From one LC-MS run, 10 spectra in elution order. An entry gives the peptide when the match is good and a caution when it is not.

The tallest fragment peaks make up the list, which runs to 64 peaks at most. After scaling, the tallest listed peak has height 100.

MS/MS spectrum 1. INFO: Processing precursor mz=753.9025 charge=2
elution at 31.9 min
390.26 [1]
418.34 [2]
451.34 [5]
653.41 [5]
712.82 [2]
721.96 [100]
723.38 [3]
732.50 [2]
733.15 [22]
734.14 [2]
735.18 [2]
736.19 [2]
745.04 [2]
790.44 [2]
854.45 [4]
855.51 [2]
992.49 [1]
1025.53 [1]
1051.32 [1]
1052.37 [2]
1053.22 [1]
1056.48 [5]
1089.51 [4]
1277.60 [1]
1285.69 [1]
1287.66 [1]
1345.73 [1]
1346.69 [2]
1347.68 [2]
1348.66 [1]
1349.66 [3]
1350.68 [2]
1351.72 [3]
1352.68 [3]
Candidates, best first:
1. (+304.21)-ISM(+15.99)SDSDK(+304.21) (likely, 70%)
Ions assigned: 418.34 b1+; 451.34 y1+; 653.41 y3+; 745.04 parent-H2O++; 854.45 b5+; 1056.48 b7+; 1089.51 y7+

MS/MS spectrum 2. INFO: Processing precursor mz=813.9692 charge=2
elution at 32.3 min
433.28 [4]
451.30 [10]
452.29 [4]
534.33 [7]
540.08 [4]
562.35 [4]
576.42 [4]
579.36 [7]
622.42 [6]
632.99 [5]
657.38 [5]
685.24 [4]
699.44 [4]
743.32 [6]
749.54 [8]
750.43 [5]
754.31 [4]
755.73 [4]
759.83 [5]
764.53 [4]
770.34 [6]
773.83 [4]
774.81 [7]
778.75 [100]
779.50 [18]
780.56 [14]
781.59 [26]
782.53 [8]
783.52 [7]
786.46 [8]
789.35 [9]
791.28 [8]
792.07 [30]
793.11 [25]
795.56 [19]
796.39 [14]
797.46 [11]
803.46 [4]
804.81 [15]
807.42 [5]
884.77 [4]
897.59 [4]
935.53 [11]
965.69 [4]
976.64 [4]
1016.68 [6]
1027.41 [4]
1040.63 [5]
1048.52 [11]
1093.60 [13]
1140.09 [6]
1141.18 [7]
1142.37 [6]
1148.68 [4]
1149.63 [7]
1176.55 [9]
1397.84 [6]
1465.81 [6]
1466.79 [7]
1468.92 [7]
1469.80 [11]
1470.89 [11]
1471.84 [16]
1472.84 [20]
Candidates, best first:
1. (+304.21)-TQGTN(+0.98)QIQK(+304.21) (likely, 70%)
Ions assigned: 433.28 y1-H2O+; 451.30 y1+; 452.29 y1+ 13C; 534.33 b2+; 562.35 y2-NH3+; 579.36 y2+; 789.35 b5-H2O+; 803.46 y4-NH3+; 804.81 parent-H2O++; 807.42 b5+; 935.53 y5+; 1048.52 b7+; 1093.60 y7+; 1148.68 a8+; 1176.55 b8+

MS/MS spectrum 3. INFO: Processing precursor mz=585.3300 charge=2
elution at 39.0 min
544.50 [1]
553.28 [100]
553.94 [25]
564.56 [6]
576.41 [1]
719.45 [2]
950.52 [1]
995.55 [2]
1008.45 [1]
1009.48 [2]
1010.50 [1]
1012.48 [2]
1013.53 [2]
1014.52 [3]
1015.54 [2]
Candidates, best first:
1. (+304.21)-TSLLM(+15.99)ER (likely, 80%)
Ions assigned: 719.45 b4+; 995.55 b6+

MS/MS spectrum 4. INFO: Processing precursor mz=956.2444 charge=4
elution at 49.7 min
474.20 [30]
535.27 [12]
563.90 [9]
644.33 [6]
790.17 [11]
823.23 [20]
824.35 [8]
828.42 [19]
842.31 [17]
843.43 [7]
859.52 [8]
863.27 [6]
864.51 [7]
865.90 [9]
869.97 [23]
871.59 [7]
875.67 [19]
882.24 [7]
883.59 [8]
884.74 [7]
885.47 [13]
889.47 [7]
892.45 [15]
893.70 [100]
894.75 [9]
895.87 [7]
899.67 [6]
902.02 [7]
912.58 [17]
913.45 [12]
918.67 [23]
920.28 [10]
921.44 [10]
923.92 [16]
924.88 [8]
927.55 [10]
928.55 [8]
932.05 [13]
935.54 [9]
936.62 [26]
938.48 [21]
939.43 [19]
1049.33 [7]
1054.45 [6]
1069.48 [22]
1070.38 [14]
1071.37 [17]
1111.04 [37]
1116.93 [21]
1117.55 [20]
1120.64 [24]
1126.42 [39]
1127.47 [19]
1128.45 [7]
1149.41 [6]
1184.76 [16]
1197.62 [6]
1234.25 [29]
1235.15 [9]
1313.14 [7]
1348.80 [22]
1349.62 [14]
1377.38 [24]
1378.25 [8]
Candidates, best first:
1. (+304.21)-GPSGPP(+15.99)GPDGNK(+304.21)GEP(+15.99)GVVGAVGTAGPSGPSGLP(+15.99)GER (likely, 65%)
Ions assigned: 474.20 y4+; 535.27 y11++; 563.90 y12++; 644.33 y6+; 828.42 y8+; 885.47 y9+; 936.62 b14++; 1069.48 y11+; 1070.38 y11+ 13C; 1120.64 b18++; 1126.42 y12+; 1127.47 y12+ 13C; 1184.76 b20++; 1197.62 y13+; 1234.25 b21++; 1313.14 b23++; 1348.80 b24++; 1377.38 b25++

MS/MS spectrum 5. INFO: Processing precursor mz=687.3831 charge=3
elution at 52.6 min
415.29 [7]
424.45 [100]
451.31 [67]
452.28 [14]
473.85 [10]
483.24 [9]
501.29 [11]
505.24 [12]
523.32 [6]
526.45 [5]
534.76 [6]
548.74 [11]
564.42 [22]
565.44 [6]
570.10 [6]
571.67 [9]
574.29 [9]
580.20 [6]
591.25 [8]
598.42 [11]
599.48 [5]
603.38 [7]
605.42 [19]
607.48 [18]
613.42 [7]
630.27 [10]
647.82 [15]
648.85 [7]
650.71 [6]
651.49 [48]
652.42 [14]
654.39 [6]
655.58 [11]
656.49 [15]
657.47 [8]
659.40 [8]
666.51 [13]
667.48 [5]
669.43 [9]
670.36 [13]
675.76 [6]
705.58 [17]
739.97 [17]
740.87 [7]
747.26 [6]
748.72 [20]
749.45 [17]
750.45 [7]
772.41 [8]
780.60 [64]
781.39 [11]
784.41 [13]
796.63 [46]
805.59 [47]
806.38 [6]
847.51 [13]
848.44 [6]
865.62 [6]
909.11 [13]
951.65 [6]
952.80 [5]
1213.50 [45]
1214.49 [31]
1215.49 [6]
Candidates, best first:
1. TAASGIPYHSEVPVSLK(+304.21) (near certain, 99%)
Formula: C87[13C]7H151N21[15N]2O28
Calculated monoisotopic mass: 2059.1274 Da
Source protein: Spectrin beta chain, non-erythrocytic 1 (SPTBN1, Q01082)
Order not fixed by the main ion series: T1-A2, G5-I6, P7-E11, P13-V14
Ions assigned: 424.45 y5++; 451.31 y1+; 452.28 y1+ 13C; 473.85 y6++; 483.24 b6-H2O+; 501.29 b6+; 548.74 b11-H2O++; 564.42 y2+; 565.44 y2+ 13C; 598.42 b12-H2O++ or b7+; 607.48 b12++; 630.27 y15+++; 651.49 y3+; 652.42 y3+ 13C; 705.58 b14++; 739.97 b15-H2O++; 748.72 b15++; 780.60 y11++; 796.63 b16-H2O++; 805.59 b16++; 847.51 y5+; 848.44 y5+ 13C; 865.62 y13++; 909.11 y14++; 1213.50 b12+; 1214.49 b12+ 13C

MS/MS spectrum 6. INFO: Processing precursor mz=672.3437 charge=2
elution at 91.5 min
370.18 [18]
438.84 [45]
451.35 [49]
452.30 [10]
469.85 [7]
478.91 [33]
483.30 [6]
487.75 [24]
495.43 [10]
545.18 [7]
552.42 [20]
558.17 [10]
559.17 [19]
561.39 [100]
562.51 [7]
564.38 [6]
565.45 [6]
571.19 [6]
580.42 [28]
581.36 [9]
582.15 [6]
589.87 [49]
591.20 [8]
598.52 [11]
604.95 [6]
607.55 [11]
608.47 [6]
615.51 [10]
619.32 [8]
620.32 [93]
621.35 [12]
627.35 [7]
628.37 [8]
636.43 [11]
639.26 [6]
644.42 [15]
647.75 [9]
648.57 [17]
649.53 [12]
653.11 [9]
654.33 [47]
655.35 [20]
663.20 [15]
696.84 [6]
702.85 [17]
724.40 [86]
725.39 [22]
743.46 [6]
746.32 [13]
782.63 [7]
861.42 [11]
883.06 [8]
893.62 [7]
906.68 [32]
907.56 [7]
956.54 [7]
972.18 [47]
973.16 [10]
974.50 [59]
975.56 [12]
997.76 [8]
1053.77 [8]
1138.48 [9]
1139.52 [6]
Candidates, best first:
1. (+304.21)-EGEPGSLFGF (likely, 65%)
Ions assigned: 370.18 y3+; 483.30 y4+; 620.32 b3+; 621.35 b3+ 13C; 627.35 y6+; 663.20 parent-H2O++; 724.40 y7+; 725.39 y7+ 13C; 861.42 b6+; 956.54 b7-H2O+; 974.50 b7+; 975.56 b7+ 13C

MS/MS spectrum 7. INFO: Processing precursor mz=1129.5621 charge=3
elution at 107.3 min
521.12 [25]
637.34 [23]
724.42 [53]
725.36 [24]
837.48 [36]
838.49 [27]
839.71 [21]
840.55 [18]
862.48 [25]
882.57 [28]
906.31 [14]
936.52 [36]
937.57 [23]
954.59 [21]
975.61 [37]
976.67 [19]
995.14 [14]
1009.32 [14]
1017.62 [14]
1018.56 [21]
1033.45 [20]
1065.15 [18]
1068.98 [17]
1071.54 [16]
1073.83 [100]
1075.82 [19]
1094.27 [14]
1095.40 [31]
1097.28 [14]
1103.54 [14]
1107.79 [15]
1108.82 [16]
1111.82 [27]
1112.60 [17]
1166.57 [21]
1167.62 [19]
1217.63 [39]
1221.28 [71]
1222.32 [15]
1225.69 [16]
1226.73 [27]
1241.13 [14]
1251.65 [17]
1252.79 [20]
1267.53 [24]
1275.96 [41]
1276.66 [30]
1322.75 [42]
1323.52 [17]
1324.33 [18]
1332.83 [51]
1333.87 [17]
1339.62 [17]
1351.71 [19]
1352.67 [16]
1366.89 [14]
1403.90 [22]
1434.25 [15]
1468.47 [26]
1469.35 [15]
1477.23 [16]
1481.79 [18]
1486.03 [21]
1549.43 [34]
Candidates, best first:
1. (+304.21)-N(+0.98)NQSIIFENNQADLENATEVLSGYLER (toss-up, 55%)
2. (+304.21)-NN(+0.98)QSIIFENNQADLENATEVLSGYLER (long shot, 25%)
The site of the modification is ambiguous.
Source protein: E3 ubiquitin-protein ligase ARIH1 (ARIH1, Q9Y4X5)
Ions assigned for the first candidate: 637.34 y5+; 724.42 y6+; 725.36 y6+ 13C; 837.48 y7+; 862.48 b5+; 936.52 y8+; 937.57 y8+ 13C; 975.61 b6+; 976.67 b6+ 13C; 1018.56 b15++; 1075.82 b16++; 1166.57 y10+; 1167.62 y10+ 13C; 1251.65 b8+; 1275.96 b20++; 1351.71 y12+; 1352.67 y12+ 13C; 1366.89 b22-H2O++; 1486.03 b24++

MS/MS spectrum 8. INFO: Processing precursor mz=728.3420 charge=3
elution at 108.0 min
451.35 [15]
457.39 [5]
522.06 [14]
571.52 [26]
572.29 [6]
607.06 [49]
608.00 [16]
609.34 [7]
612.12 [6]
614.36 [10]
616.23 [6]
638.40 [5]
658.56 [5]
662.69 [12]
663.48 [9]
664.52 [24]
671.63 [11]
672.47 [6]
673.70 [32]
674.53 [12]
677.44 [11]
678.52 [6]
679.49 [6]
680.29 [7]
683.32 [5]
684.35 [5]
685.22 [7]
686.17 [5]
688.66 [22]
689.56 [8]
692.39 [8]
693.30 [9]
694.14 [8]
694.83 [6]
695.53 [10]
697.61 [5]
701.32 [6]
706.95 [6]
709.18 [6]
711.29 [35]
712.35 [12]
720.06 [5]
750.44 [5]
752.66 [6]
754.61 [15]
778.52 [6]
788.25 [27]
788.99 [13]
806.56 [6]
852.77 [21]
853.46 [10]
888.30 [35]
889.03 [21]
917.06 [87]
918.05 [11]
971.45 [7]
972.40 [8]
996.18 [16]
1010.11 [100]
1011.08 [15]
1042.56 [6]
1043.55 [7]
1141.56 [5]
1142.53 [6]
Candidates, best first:
1. (+304.21)-DGC(+57.02)LYEVAYQAEAGWF (likely, 75%)
Ions assigned: 607.06 b8++; 680.29 y6+; 688.66 b9++; 750.44 b4+; 788.25 b11++; 852.77 b12++; 888.30 b13++; 971.45 y8+

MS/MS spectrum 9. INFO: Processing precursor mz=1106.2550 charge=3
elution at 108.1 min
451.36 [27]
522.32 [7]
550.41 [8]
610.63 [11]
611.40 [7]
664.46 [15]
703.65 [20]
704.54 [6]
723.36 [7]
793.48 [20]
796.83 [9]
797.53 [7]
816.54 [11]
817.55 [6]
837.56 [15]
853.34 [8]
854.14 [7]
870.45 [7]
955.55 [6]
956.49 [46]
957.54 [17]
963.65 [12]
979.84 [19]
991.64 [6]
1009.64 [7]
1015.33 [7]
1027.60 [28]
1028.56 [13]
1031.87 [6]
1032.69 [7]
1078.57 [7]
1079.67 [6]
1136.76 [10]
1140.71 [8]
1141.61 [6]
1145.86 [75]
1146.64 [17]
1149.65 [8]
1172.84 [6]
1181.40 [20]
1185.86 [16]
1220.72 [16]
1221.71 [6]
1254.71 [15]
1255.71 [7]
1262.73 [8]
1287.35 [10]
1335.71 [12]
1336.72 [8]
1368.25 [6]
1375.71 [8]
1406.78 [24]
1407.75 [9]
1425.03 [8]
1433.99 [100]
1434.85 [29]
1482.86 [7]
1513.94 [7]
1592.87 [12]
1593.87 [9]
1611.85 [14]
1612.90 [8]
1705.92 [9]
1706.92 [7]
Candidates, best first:
1. (+304.21)-VAEVLFDAADAN(+0.98)AIEEVNLAYENVK(+304.21) (likely, 80%)
Ions assigned: 451.36 y1+; 550.41 y2+; 664.46 y3+; 793.48 y4+; 796.83 b13++; 816.54 b5+; 817.55 b5+ 13C; 956.49 y5+; 957.54 y5+ 13C; 963.65 b6+; 991.64 y15++; 1009.64 y6-H2O+; 1027.60 y6+; 1028.56 y6+ 13C; 1078.57 b7+; 1136.76 b19-H2O++; 1140.71 y7+; 1141.61 y7+ 13C; 1145.86 b19++; 1149.65 b8+; 1181.40 b20++; 1220.72 b9+; 1221.71 b9+ 13C; 1254.71 y8+; 1255.71 y8+ 13C; 1262.73 b21++; 1335.71 b10+; 1336.72 b10+ 13C; 1406.78 b11+; 1407.75 b11+ 13C; 1433.99 b24++; 1482.86 y10+; 1592.87 b13+; 1611.85 y11+; 1612.90 y11+ 13C; 1705.92 b14+

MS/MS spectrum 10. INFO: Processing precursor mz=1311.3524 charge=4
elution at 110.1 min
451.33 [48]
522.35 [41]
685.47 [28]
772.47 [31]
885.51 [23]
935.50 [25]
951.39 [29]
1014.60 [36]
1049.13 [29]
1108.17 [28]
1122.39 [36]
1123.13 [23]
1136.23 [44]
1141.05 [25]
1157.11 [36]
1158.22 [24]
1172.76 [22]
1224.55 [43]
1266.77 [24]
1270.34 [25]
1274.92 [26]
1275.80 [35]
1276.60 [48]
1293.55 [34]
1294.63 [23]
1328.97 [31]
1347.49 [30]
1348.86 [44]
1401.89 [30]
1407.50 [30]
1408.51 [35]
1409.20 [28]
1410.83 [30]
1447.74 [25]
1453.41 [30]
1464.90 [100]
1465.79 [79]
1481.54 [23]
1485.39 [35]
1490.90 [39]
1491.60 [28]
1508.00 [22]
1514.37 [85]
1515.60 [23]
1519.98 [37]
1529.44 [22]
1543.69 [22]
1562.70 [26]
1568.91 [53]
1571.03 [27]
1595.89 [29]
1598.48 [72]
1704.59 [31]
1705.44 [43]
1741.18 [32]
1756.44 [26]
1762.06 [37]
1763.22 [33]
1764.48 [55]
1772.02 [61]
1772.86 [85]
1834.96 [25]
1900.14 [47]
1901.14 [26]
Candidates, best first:
1. (+304.21)-TC(+57.02)N(+0.98)C(+57.02)ETEDYGEK(+304.21)FDENDVITC(+57.02)FANFESDEVELSYAK(+304.21) (toss-up, 60%)
2. (+304.21)-TC(+57.02)NC(+57.02)ETEDYGEK(+304.21)FDEN(+0.98)DVITC(+57.02)FANFESDEVELSYAK(+304.21) (long shot, 15%)
The site of the modification is ambiguous.
Ions assigned for the first candidate: 451.33 y1+; 522.35 y2+; 685.47 y3+; 772.47 y4+; 885.51 y5+; 1014.60 y6+; 1049.13 b12++; 1122.39 b13++; 1408.51 b18++; 1595.89 b21++; 1704.59 b23++; 1762.06 b24++; 1834.96 y13+; 1900.14 b26++

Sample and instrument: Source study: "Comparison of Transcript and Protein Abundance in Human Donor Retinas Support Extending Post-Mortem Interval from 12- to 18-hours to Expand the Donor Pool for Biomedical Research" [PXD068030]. Organism(s): Homo sapiens. Digest: trypsin. Data were collected with CID fragmentation on Orbitrap Eclipse. Fragments were measured at unit resolution, so match them within 0.5 m/z.